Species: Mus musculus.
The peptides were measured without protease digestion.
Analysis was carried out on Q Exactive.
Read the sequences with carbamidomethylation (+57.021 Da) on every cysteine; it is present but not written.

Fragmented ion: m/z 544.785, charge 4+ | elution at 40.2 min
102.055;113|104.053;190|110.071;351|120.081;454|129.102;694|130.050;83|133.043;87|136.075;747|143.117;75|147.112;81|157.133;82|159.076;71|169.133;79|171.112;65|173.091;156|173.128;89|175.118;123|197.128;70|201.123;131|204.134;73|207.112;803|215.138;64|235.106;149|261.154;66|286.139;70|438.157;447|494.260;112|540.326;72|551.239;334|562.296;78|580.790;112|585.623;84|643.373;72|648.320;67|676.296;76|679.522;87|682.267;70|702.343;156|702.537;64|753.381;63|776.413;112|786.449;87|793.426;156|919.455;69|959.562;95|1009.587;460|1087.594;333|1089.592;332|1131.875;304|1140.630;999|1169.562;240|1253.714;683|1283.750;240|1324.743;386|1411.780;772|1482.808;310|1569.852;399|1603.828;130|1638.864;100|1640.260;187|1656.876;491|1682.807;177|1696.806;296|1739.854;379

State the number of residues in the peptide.
Residues: 22.

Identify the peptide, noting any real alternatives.
SFGDLSSASAIMGNAKVKAHGK (99%)

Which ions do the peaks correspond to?
147.112 = y1 +K, 204.134 = y2 +G, 540.326 = y5 +KAH, 1009.587 = y10, 1140.630 = y11 +M, 1253.714 = y12 +I, 1324.743 = y13 +A, 1411.780 = y14 +S, 1482.808 = y15 +A, 1569.852 = y16 +S, 1656.876 = y17 +S, 235.106 = b2 +SF, 129.102 = y1-H2O, 562.296 = y11-NH3++, 776.413 = y16-H2O++, 1638.864 = y17-H2O, 676.296 = b7-H2O, 207.112 = a2, 159.076 = SA internal, 173.128 = LS-CO internal, 201.123 = LS internal, 286.139 = GDL internal, 104.053 = Imm-M, 110.071 = Imm-H, 120.081 = Imm-F